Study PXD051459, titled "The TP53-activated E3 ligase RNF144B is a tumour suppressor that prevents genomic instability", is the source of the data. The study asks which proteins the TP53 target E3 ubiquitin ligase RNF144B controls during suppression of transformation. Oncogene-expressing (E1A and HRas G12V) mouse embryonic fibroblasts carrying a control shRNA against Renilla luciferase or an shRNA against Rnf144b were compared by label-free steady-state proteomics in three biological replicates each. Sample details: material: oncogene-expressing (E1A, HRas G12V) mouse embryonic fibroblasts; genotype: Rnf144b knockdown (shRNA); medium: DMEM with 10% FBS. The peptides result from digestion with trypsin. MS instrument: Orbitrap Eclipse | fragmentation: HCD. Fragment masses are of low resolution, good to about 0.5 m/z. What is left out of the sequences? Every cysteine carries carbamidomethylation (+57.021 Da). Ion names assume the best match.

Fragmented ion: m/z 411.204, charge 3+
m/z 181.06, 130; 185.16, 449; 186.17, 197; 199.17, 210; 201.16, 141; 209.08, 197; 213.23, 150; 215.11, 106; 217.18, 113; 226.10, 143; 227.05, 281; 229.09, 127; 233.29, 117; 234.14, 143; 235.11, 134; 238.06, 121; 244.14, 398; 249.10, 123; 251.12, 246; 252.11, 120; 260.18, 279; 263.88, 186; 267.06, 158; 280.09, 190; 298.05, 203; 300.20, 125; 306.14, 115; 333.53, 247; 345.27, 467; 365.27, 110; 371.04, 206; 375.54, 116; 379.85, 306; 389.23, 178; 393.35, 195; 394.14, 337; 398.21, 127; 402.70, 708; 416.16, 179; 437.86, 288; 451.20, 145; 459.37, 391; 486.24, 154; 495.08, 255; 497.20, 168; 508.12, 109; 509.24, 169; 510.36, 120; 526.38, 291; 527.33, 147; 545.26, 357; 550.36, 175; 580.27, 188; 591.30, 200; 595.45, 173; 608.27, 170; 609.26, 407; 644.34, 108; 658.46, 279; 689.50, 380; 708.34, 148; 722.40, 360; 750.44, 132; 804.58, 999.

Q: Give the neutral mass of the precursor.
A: Neutral mass = 3 × (m/z − 1.00728) = 1230.590 Da.

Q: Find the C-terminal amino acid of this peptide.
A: Lysine (K).

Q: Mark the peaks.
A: b2 = 244.14 | y2 = 260.18 | y5(2+) = 345.27 | y3 = 389.23 | y6(2+) = 402.70 | y7(2+) = 459.37 | y8(2+) = 495.08 | y4 = 526.38 | y5 = 689.50 | y6 = 804.58

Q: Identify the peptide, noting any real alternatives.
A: DQAIDYHELK (almost certain, 99%)

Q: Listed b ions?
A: b2.

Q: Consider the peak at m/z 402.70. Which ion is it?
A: You are looking at y6(2+) at m/z 402.70, which corresponds to the last 6 residues (DYHELK), charge 2+.

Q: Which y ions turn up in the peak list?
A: y2, y3, y4, y5, y6, y7 and y8.

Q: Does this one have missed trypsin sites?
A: It has none.